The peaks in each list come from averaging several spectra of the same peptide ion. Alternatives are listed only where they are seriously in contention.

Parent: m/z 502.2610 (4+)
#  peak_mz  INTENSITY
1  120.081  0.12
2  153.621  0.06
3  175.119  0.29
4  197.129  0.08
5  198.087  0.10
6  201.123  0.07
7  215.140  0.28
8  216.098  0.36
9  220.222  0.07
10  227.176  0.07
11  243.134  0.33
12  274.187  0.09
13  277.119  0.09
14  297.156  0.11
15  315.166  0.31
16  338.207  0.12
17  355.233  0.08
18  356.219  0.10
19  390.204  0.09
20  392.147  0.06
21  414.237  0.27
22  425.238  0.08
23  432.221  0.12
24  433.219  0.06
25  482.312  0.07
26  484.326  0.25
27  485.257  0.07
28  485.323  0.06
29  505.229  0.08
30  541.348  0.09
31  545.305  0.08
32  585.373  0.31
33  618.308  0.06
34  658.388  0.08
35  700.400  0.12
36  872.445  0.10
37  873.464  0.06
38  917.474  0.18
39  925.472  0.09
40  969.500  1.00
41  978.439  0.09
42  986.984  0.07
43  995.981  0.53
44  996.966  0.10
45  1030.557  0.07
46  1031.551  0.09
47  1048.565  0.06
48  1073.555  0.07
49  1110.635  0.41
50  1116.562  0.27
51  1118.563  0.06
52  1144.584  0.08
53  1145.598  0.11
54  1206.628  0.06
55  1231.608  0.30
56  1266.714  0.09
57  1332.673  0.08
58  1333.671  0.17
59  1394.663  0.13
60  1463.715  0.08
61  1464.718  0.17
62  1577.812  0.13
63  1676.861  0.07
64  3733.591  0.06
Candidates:
1. NTVVIM(ox)TSNLGSDLIQER, probability 99%
Modifications: oxidation on M6; Formula: C83H144N24O31S; Calculated monoisotopic mass: 2005.0150 Da; Matched intensity: 26%; Bond coverage: 11 of 17; Organism: Escherichia coli; Order not shown by the fragments: N1-T2, I5-M6, T7-S8, G11-D13, Q16-E17
Fragment annotation:
m/z 175.119: y1
m/z 432.221: y3
m/z 545.305: y4
m/z 658.388: y5
m/z 917.474: y8
m/z 1030.557: y9
m/z 1144.584: y10
m/z 1332.673: y12
m/z 216.098: b2
m/z 315.166: b3
m/z 414.237: b4
m/z 198.087: b2-H2O
m/z 297.156: b3-H2O
m/z 355.233: internal-LIQ
m/z 433.219: y3 iso1
m/z 1031.551: y9 iso1
m/z 1145.598: y10 iso1

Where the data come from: Sample source (organism): Escherichia coli. Which fragmentation method? HCD.